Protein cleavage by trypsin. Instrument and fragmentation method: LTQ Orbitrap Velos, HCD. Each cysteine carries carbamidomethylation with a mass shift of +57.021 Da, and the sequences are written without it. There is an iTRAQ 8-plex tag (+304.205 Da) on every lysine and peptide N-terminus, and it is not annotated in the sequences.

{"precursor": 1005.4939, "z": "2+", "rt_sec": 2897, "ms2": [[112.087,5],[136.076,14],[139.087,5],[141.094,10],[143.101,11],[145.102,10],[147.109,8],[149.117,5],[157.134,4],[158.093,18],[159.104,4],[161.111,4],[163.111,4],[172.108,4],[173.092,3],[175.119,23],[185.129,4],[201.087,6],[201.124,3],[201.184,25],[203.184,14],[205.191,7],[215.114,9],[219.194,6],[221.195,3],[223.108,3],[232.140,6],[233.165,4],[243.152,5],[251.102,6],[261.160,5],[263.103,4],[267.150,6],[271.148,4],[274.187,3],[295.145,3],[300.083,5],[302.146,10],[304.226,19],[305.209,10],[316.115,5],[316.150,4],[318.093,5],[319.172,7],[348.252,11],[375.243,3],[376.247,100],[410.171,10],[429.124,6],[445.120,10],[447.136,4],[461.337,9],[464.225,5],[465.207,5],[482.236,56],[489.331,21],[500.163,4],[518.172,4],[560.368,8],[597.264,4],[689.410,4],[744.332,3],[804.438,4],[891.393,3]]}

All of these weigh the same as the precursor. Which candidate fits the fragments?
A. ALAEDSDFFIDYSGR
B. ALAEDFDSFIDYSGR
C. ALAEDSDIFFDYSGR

Answer: C
Matching b and y ions: 10 for A, 10 for B and 12 for C.

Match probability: 99%
Matched peaks:
* 112.087 = imm(R-NH3)
* 136.076 = imm(Y)
* 157.134 = internal LA-CO
* 158.093 = y1-NH3
* 173.092 = internal AE-CO
* 175.119 = y1
* 185.129 = internal LA
* 201.087 = internal AE
* 215.114 = y2-NH3
* 223.108 = internal YS-CO
* 232.140 = y2
* 233.165 = internal IF-CO
* 251.102 = internal YS
* 261.160 = internal IF
* 263.103 = internal FD
* 267.150 = internal FF-CO
* 295.145 = internal FF
* 300.083 = internal DSD-H2O
* 302.146 = y3-NH3
* 305.209 = cleaved tag
* 316.115 = internal AED
* 316.150 = internal SDI
* 318.093 = internal DSD
* 319.172 = y3
* 348.252 = a1
* 376.247 = b1
* 410.171 = internal FFD
* 447.136 = internal EDSD
* 461.337 = a2
* 464.225 = y4-H2O
* 465.207 = y4-NH3
* 482.236 = y4
* 489.331 = b2
* 560.368 = b3
* 597.264 = y5
* 689.410 = b4
* 744.332 = y6
* 804.438 = b5
* 891.393 = y7